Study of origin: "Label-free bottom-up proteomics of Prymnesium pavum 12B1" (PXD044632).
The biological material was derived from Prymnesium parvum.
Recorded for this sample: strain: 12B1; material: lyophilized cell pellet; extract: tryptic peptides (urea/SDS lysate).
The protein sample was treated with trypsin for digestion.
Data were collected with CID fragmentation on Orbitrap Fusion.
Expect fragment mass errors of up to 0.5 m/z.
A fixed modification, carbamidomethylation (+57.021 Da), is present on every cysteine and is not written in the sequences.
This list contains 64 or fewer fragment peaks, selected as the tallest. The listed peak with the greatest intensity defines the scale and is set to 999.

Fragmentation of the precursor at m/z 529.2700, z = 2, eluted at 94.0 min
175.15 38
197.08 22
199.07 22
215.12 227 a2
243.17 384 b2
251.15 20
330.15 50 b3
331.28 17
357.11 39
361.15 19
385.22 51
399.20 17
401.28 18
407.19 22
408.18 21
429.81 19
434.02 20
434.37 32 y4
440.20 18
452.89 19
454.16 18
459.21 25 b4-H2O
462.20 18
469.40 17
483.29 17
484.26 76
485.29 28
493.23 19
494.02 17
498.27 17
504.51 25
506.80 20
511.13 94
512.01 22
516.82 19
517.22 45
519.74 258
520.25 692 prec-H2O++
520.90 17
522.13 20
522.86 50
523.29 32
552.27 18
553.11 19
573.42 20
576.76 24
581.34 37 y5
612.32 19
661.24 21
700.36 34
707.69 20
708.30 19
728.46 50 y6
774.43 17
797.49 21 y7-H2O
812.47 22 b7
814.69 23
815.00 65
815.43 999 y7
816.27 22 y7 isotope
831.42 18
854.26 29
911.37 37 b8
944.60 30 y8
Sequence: LESFFGMVK, probability 0.99
Bond coverage: 7 of 8 | Precursor neutral mass: 1056.525 Da